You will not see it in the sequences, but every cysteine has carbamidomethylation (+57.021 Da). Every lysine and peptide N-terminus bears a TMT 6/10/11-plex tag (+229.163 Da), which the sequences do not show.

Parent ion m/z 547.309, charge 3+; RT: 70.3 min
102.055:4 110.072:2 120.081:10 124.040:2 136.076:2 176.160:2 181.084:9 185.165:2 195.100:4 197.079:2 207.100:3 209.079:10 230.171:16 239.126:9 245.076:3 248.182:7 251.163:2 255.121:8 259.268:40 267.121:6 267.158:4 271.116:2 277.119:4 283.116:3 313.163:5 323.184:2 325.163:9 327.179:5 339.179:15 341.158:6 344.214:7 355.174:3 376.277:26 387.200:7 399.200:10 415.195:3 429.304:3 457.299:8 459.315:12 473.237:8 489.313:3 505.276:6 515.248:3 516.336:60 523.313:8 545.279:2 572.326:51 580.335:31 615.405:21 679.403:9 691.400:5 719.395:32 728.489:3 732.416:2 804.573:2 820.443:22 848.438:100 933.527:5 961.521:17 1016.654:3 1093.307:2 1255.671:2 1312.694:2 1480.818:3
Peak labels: 376.28 -> y1; 523.31 -> y2; 580.34 -> y3; 679.40 -> y4; 344.21 -> b1; 457.30 -> b2; 572.33 -> b3; 719.40 -> b4; 848.44 -> b5; 961.52 -> b6; 459.32 -> y2-CH4SO; 516.34 -> y3-CH4SO; 615.41 -> y4-CH4SO; 728.49 -> y5-CH4SO; 429.30 -> a2; 691.40 -> a4; 820.44 -> a5; 933.53 -> a6; 277.12 -> int FE; 102.06 -> E immonium; 120.08 -> F immonium; 230.17 -> whole tag
Proposed peptides: {"NIDFEIVGM[+15.9949]K": "secure, 99%"}
Molecular formula: C68[13C]8H124N14[15N]2O21S; Explained intensity: 67%; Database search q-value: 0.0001; Precursor neutral mass: 1638.905 Da

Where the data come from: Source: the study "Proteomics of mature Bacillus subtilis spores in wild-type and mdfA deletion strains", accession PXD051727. The sample is from Bacillus subtilis PY79. Sample details: strain: PY79; material: mature spores; extract: high pH reversed-phase peptide fraction; fraction: 5. Cleavage enzyme: trypsin. The instrument was Orbitrap Fusion.